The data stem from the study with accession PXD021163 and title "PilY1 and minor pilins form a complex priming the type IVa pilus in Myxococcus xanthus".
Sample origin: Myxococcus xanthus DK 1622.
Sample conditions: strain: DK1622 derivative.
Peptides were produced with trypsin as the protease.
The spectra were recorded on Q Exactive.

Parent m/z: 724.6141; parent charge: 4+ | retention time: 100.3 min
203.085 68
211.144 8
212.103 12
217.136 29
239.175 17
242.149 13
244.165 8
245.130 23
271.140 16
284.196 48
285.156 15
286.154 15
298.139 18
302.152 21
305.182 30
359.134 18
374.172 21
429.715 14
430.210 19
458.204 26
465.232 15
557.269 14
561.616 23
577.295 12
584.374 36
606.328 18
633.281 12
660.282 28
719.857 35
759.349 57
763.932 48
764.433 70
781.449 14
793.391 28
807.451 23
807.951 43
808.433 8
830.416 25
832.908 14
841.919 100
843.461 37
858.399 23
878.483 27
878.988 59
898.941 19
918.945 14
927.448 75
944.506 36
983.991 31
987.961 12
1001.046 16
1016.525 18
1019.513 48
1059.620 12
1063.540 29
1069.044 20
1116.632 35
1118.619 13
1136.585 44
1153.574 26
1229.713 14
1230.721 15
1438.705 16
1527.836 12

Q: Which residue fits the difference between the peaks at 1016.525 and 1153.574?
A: Delta = 137.049; match: histidine (H) (residue mass 137.059).

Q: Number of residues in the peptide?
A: The peptide is 28 residues long.

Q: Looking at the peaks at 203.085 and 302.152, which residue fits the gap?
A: Subtraction gives 99.067, which matches the residue mass of valine (V) (99.068).

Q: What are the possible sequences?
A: MAVGDWVVAIGNPFGLDHSVSHGMISAK [0.99]

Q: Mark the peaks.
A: 203.085 b2, 212.103 internal NP, 217.136 internal PF-CO, 242.149 internal AIG, 245.130 internal PF, 284.196 internal VAI, 285.156 internal IGN, 286.154 internal WV, 302.152 b3, 305.182 y3, 359.134 internal GDW, 458.204 internal VGDW, 561.616 y16+++, 577.295 y11++, 606.328 y6, 660.282 b6, 719.857 y14++, 759.349 b7, 793.391 y15++, 830.416 y8, 832.908 y16-H2O++, 841.919 y16++, 898.941 y17++, 918.945 y18-NH3++, 927.448 y18++, 1016.525 y10, 1019.513 y20++, 1069.044 y21++, 1153.574 y11, 1438.705 y14

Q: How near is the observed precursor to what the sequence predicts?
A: Against the calculated m/z of 724.6125, the error is +2.3 ppm.

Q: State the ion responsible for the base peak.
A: m/z 841.919 = y16++; the last 16 residues (PFGLDHSVSHGMISAK), charge 2+.

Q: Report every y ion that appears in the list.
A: y3, y6, y8, y10, y11, y14, y15, y16, y17, y18, y20 and y21.